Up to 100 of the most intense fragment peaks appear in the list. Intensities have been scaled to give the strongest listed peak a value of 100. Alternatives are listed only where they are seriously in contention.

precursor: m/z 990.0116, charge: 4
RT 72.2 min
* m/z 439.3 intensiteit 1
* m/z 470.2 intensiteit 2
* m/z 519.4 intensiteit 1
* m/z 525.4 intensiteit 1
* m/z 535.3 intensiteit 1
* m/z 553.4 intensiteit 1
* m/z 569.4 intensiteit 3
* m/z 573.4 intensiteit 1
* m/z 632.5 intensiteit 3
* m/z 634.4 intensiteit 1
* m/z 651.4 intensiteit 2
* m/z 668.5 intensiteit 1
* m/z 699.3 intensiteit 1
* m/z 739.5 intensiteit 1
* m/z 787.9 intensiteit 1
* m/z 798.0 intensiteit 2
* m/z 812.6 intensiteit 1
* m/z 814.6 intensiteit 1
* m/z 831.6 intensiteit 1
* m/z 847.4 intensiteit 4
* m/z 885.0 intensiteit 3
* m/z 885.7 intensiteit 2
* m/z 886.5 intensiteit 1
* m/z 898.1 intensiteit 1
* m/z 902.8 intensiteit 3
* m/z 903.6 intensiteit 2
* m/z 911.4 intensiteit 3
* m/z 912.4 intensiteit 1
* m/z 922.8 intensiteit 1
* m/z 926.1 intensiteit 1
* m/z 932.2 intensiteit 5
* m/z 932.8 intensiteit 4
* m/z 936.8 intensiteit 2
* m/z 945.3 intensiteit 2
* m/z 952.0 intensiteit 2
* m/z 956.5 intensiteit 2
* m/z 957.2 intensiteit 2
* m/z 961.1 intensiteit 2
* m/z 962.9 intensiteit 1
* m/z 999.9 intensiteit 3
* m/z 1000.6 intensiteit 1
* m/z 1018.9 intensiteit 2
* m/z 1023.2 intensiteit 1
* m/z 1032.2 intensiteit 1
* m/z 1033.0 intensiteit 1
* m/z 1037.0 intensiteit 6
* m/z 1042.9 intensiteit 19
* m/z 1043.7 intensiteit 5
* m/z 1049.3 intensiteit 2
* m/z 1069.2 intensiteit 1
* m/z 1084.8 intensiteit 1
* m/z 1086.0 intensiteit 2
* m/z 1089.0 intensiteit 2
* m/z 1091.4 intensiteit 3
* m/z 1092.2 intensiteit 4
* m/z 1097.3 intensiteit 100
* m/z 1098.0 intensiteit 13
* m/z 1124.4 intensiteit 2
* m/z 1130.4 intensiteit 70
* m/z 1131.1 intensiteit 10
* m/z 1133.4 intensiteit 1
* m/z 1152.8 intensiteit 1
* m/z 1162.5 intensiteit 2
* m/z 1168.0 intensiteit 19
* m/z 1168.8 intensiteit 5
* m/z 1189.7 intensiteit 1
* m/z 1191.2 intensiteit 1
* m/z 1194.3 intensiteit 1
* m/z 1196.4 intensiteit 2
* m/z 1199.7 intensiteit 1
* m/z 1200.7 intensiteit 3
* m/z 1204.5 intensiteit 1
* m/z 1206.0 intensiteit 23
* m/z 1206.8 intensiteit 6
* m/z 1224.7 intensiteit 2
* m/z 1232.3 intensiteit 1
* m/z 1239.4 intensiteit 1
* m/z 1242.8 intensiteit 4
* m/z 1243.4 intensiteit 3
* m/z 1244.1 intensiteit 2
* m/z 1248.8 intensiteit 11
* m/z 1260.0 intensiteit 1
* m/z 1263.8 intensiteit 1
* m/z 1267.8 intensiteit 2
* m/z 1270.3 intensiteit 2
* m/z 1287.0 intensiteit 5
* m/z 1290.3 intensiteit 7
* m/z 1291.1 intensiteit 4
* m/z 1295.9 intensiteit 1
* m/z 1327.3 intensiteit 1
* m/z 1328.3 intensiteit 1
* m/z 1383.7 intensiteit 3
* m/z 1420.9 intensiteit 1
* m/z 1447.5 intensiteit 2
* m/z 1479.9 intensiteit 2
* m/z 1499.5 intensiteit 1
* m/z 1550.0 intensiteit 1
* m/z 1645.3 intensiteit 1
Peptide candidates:
1. VNQNLVYESGSLNFSKLEIQSQ(+0.98)VDSQHVGHSVLTAK (confidence 0.30)
2. VNQNLVYESGSLNFSKLEIQSQVDSQHVGHSVLTAK at M+1 (confidence 0.20)
3. VNQNLVYESGSLN(+0.98)FSKLEIQSQVDSQHVGHSVLTAK (confidence 0.15)
4. VNQNLVYESGSLNFSKLEIQ(+0.98)SQVDSQHVGHSVLTAK (confidence 0.15)
Neutral mass: 3956.017 Da
Matched peaks under the best match: 569.4 is b5, 632.5 is y12²⁺, 651.4 is b6-NH3, 1042.9 is y29³⁺, 1089.0 is y20²⁺, 1097.3 is y30³⁺, 1130.4 is y31³⁺, 1168.0 is y32³⁺ or b21-NH3²⁺, 1206.0 is y33³⁺, 1248.8 is y34³⁺, 1290.3 is b23²⁺, 1383.7 is y25²⁺

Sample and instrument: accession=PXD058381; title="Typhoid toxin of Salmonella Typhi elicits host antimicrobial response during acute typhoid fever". The origin of the sample is Homo sapiens. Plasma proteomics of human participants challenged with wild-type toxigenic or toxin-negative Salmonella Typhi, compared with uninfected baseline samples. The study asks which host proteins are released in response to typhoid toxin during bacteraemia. Plasma immunodepleted of 14 abundant proteins (MARS-14), acetone precipitated, S-Trap trypsin digestion; nanoLC (125 min gradient, C18) on Orbitrap Elite, label-free quantification with MaxQuant. Experimental condition: material: blood plasma, immunodepleted of 14 abundant proteins. Protease: trypsin. Fragment spectra were generated by CID and measured on LTQ Orbitrap Elite. The fragment scans are low resolution (about ±0.5 m/z).